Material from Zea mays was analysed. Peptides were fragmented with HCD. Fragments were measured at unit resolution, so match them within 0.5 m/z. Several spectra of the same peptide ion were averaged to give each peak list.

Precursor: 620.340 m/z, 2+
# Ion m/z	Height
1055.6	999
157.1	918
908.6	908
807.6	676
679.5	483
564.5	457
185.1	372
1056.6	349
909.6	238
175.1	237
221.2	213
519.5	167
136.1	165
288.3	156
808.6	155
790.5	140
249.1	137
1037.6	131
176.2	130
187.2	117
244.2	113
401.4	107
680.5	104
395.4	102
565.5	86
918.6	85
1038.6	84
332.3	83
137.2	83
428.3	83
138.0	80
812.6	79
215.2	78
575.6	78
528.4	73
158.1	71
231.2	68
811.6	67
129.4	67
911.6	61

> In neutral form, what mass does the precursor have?
With 1.00728 as the proton mass, (m/z − 1.00728) × 2 = 1238.665 Da.

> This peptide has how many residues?
Residues: 10.

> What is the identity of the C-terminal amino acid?
Arginine, written R.

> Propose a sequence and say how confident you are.
AIFTQDYILR
Confidence: 0.99

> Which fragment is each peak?
immonium Y (136.1), a2 (157.1), y1 (175.1), b2 (185.1), y2 (288.3), b3 (332.3), y6-H2O(2+) (395.4), y3 (401.4), y8-H2O(2+) (519.5), y8(2+) (528.4), y4 (564.5), y4 M+1 (565.5), y5 (679.5), y5 M+1 (680.5), y6-NH3 (790.5), y6 (807.6), y6 M+1 (808.6), a7 (811.6), y7 (908.6), y7 M+1 (909.6), y8-H2O or a9 (1037.6), y8 (1055.6), y8 M+1 (1056.6)

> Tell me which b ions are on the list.
b2 and b3.

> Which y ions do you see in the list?
y1, y2, y3, y4, y5, y6, y7 and y8.

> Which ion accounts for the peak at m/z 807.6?
The peak at m/z 807.6 is the ion y6, which here means the last 6 residues (QDYILR), charge 1+.